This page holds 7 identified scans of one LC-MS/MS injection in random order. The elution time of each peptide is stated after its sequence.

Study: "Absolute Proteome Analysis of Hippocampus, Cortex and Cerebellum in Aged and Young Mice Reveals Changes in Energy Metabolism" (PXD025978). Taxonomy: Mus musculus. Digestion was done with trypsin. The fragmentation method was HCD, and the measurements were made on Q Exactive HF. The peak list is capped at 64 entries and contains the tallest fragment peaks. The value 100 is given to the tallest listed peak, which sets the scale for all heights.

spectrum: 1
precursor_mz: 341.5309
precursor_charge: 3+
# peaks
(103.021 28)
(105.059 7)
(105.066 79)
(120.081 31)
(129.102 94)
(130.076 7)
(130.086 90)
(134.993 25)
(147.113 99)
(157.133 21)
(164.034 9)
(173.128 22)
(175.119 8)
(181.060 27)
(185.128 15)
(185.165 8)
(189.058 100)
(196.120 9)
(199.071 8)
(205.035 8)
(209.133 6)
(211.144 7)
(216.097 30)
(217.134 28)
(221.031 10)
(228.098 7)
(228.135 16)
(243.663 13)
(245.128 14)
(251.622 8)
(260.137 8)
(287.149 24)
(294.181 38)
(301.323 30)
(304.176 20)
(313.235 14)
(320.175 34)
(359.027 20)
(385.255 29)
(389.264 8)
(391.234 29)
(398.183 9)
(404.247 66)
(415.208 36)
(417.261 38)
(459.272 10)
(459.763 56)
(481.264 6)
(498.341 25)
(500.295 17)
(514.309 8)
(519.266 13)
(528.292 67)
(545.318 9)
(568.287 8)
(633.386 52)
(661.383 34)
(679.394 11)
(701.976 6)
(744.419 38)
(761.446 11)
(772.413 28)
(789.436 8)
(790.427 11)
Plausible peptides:
1. SQFRLPFK, probability 0.98
Matched peaks:
| m/z | ion |
|---|---|
| 120.081 | immonium F |
| 129.102 | y1-H2O+ |
| 130.086 | y1-NH3+ |
| 147.113 | y1+ |
| 196.120 | y3++ |
| 199.071 | b2-NH3+ |
| 216.097 | b2+ |
| 251.622 | b4-NH3++ |
| 260.137 | b4++ |
| 294.181 | y2+ |
| 391.234 | y3+ |
| 404.247 | y6++ |
| 417.261 | internal FRL |
| 459.763 | y7-NH3++ |
| 514.309 | internal FRLP |
| 519.266 | b4+ |
| 545.318 | internal QFRL |
Elution time: 62.9 minutes

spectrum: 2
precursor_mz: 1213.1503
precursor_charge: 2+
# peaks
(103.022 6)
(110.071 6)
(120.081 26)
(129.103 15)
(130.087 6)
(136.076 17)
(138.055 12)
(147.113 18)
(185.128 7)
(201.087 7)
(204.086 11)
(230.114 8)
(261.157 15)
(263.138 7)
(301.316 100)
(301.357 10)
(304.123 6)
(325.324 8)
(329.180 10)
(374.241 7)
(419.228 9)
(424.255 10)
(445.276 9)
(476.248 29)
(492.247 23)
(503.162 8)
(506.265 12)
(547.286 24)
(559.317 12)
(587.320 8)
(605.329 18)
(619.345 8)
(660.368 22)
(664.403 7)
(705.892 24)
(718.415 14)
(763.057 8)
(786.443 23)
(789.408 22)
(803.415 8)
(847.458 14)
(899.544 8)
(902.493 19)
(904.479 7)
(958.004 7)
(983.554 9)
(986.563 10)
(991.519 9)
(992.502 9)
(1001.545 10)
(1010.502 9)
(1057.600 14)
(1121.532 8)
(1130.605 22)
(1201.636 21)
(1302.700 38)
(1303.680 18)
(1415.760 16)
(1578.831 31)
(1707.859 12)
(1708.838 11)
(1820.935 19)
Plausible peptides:
1. VYSAAILEYLTAEVLELAGNASK, probability 0.99
Matched peaks:
| m/z | ion |
|---|---|
| 129.103 | y1-H2O+ |
| 130.087 | y1-NH3+ |
| 136.076 | immonium Y |
| 147.113 | y1+ |
| 185.128 | internal AI |
| 201.087 | internal AE |
| 230.114 | internal SAA |
| 263.138 | b2+ |
| 419.228 | y4+ |
| 476.248 | y5+ |
| 492.247 | b5+ |
| 547.286 | y6+ |
| 587.320 | b6-H2O+ |
| 605.329 | b6+ |
| 660.368 | y7+ |
| 718.415 | b7+ |
| 789.408 | y8+ |
| 847.458 | b8+ |
| 902.493 | y9+ |
| 983.554 | y10-H2O+ |
| 992.502 | b9-H2O+ |
| 1001.545 | y10+ |
| 1010.502 | b9+ |
| 1130.605 | y11+ |
| 1201.636 | y12+ |
| 1302.700 | y13+ |
| 1415.760 | y14+ |
| 1578.831 | y15+ |
| 1707.859 | y16+ |
| 1820.935 | y17+ |
Elution time: 107.0 minutes

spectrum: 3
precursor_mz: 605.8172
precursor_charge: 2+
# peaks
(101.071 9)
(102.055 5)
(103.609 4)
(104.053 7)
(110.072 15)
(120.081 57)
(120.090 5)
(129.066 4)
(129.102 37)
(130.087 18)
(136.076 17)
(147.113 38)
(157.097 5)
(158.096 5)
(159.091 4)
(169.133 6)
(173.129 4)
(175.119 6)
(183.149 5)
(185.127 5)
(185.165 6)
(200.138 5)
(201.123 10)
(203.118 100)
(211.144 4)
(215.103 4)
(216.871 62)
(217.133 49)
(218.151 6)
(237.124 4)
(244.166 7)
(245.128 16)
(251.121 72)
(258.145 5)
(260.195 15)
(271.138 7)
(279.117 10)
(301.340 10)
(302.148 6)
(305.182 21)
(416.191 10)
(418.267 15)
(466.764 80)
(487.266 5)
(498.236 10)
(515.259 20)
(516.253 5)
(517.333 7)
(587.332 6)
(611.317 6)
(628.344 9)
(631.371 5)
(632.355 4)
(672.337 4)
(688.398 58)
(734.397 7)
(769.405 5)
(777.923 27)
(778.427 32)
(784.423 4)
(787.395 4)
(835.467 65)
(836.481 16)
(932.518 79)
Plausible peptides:
1. FMPFGNVISAK, probability 0.99
Matched peaks:
| m/z | ion |
|---|---|
| 104.053 | immonium M |
| 120.081 | immonium F |
| 129.102 | y1-H2O+ |
| 130.087 | y1-NH3+ |
| 147.113 | y1+ |
| 200.138 | y2-H2O+ |
| 201.123 | y2-NH3+ |
| 217.133 | internal PF-CO |
| 218.151 | y2+ |
| 245.128 | internal PF |
| 251.121 | a2+ |
| 271.138 | internal GNV |
| 279.117 | b2+ |
| 302.148 | internal PFG |
| 305.182 | y3+ |
| 416.191 | internal PFGN |
| 418.267 | y4+ |
| 466.764 | y9++ |
| 515.259 | internal PFGNV |
| 517.333 | y5+ |
| 628.344 | internal PFGNVI |
| 631.371 | y6+ |
| 688.398 | y7+ |
| 835.467 | y8+ |
| 932.518 | y9+ |
Elution time: 88.4 minutes

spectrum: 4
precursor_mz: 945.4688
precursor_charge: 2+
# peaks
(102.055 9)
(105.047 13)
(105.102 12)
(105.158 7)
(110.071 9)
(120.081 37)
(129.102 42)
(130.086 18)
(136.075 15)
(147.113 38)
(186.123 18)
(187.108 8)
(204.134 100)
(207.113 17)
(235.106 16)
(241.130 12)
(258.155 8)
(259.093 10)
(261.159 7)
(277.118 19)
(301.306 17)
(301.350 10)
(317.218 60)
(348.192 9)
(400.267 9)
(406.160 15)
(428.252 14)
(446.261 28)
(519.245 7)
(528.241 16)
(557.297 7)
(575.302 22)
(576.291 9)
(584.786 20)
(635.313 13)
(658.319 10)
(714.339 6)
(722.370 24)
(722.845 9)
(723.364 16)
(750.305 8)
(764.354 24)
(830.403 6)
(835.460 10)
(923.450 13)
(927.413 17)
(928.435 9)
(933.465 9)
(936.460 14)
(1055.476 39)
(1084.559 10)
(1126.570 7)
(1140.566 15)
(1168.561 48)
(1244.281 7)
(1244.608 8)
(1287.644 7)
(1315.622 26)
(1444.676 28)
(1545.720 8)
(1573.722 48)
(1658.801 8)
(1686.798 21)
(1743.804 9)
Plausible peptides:
1. TRFTEEYQLFEELGK, probability 0.99
Matched peaks:
| m/z | ion |
|---|---|
| 102.055 | immonium E |
| 120.081 | immonium F |
| 129.102 | y1-H2O+ |
| 130.086 | y1-NH3+ |
| 136.075 | immonium Y |
| 147.113 | y1+ |
| 186.123 | y2-H2O+ |
| 187.108 | y2-NH3+ |
| 204.134 | y2+ |
| 241.130 | b2-NH3+ |
| 258.155 | b2+ |
| 259.093 | internal EE |
| 261.159 | internal LF |
| 277.118 | internal FE |
| 317.218 | y3+ |
| 406.160 | internal FEE |
| 428.252 | y4-H2O+ |
| 446.261 | y4+ |
| 519.245 | internal LFEE |
| 528.241 | b8++ |
| 557.297 | y5-H2O+ |
| 575.302 | y5+ |
| 584.786 | b9++ |
| 635.313 | b5+ |
| 658.319 | b10++ |
| 722.370 | y6+ |
| 722.845 | b11++ |
| 764.354 | b6+ |
| 835.460 | y7+ |
| 927.413 | b7+ |
| 936.460 | precursor-H2O++ |
| 1055.476 | b8+ |
| 1126.570 | y9+ |
| 1140.566 | a9+ |
| 1168.561 | b9+ |
| 1315.622 | b10+ |
| 1444.676 | b11+ |
| 1545.720 | a12+ |
| 1573.722 | b12+ |
| 1658.801 | a13+ |
| 1686.798 | b13+ |
| 1743.804 | b14+ |
Elution time: 88.5 minutes

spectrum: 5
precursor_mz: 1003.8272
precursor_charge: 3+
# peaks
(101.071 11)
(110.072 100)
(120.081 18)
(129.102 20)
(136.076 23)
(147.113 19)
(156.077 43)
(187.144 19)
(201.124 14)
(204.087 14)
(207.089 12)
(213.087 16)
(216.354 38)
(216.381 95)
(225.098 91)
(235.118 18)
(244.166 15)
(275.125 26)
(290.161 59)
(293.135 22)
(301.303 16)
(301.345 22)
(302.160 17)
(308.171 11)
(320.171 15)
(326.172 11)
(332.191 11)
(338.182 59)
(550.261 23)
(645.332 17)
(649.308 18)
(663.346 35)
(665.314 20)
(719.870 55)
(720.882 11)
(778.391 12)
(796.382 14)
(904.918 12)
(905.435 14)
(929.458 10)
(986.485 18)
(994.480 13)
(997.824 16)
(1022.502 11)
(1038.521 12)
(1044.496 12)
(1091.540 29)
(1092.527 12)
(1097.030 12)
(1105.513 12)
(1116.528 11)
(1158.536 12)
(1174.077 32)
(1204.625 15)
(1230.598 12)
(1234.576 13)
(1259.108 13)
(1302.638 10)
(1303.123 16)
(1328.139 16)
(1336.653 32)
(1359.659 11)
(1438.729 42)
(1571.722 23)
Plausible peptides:
1. HSLPDLPYDYGALEPHINAQIMQLHH, probability 0.99
Matched peaks:
| m/z | ion |
|---|---|
| 101.071 | immonium Q |
| 110.072 | immonium H |
| 136.076 | immonium Y |
| 156.077 | y1+ |
| 201.124 | internal SL |
| 207.089 | b2-H2O+ |
| 213.087 | internal PD |
| 225.098 | b2+ |
| 235.118 | internal PH |
| 275.125 | y2-H2O+ |
| 293.135 | y2+ |
| 320.171 | b3-H2O+ |
| 326.172 | internal LPD |
| 338.182 | b3+ |
| 550.261 | b5+ |
| 645.332 | b6-H2O+ |
| 663.346 | b6+ |
| 665.314 | y5+ |
| 719.870 | y12++ |
| 778.391 | y6+ |
| 905.435 | b8-H2O+ |
| 986.485 | y17++ |
| 997.824 | precursor-H2O+++ |
| 1091.540 | y9+ |
| 1116.528 | b20++ |
| 1174.077 | y20++ |
| 1204.625 | y10+ |
| 1230.598 | y21++ |
| 1302.638 | b23++ |
| 1328.139 | y23-NH3++ |
| 1336.653 | y23++ |
| 1438.729 | y12+ |
| 1571.722 | b14+ |
Elution time: 96.9 minutes

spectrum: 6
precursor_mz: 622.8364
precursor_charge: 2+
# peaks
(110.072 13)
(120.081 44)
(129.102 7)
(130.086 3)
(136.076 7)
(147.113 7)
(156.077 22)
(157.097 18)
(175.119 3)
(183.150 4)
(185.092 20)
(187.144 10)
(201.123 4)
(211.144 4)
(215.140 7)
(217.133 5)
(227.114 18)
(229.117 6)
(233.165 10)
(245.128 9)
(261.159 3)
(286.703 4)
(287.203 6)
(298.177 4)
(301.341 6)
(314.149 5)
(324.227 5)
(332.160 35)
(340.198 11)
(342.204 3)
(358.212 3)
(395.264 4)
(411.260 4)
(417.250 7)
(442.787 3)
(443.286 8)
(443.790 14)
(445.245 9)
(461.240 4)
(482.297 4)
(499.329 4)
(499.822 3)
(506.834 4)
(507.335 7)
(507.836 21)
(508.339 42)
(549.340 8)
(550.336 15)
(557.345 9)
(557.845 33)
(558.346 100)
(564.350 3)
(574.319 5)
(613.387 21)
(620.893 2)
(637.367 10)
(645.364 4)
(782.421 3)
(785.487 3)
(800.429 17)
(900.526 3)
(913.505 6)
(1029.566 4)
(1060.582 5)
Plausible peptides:
1. SPFIYSPIIAH, probability 0.99
Matched peaks:
| m/z | ion |
|---|---|
| 110.072 | immonium H |
| 120.081 | immonium F |
| 136.076 | immonium Y |
| 156.077 | y1+ |
| 157.097 | a2+ |
| 185.092 | b2+ |
| 227.114 | y2+ |
| 298.177 | internal SPI |
| 314.149 | b3-H2O+ |
| 324.227 | internal PII |
| 332.160 | b3+ |
| 340.198 | y3+ |
| 358.212 | internal PFI |
| 395.264 | internal PIIA |
| 411.260 | internal SPII |
| 417.250 | a4+ |
| 445.245 | b4+ |
| 461.240 | internal IYSP |
| 550.336 | y5+ |
| 637.367 | y6+ |
| 782.421 | y7-H2O+ |
| 800.429 | y7+ |
| 913.505 | y8+ |
| 1060.582 | y9+ |
Elution time: 91.5 minutes

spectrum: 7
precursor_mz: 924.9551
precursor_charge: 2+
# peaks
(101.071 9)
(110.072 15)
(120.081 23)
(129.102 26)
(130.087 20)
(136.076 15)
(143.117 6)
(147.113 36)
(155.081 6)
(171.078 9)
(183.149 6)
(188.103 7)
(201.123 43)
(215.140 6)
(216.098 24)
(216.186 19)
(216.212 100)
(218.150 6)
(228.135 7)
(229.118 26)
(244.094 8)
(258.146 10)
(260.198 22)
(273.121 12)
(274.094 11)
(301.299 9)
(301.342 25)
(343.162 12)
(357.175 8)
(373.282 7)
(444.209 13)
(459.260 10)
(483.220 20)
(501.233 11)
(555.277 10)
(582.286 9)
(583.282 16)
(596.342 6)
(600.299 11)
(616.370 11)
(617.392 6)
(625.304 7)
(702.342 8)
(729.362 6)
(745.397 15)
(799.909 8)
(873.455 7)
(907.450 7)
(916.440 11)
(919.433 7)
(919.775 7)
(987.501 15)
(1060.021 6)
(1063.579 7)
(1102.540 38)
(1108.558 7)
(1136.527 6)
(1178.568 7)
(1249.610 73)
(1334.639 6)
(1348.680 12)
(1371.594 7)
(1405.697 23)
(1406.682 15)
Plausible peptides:
1. DLNTGVFN[Deamidated]NQENEILK, probability 0.90
2. DLNTGVFNN[Deamidated]QENEILK, probability 0.05
Matched peaks, taking the likeliest candidate:
| m/z | ion |
|---|---|
| 101.071 | immonium Q |
| 120.081 | immonium F |
| 129.102 | y1-H2O+ |
| 130.087 | y1-NH3+ |
| 147.113 | y1+ |
| 188.103 | internal NT-CO |
| 201.123 | a2+ |
| 216.098 | internal NT |
| 228.135 | internal LN |
| 229.118 | b2+ |
| 244.094 | internal EN |
| 258.146 | internal TGV |
| 260.198 | y2+ |
| 273.121 | internal NTG |
| 343.162 | b3+ |
| 357.175 | internal NEI |
| 373.282 | y3+ |
| 444.209 | b4+ |
| 483.220 | b5-H2O+ |
| 501.233 | b5+ |
| 582.286 | b6-H2O+ |
| 583.282 | b6-NH3+ |
| 600.299 | b6+ |
| 616.370 | y5+ |
| 625.304 | y10++ |
| 729.362 | b7-H2O+ |
| 745.397 | y6+ |
| 873.455 | y7+ |
| 916.440 | precursor-NH3++ |
| 987.501 | y8+ |
| 1102.540 | y9+ |
| 1249.610 | y10+ |
| 1348.680 | y11+ |
| 1405.697 | y12+ |
Elution time: 86.8 minutes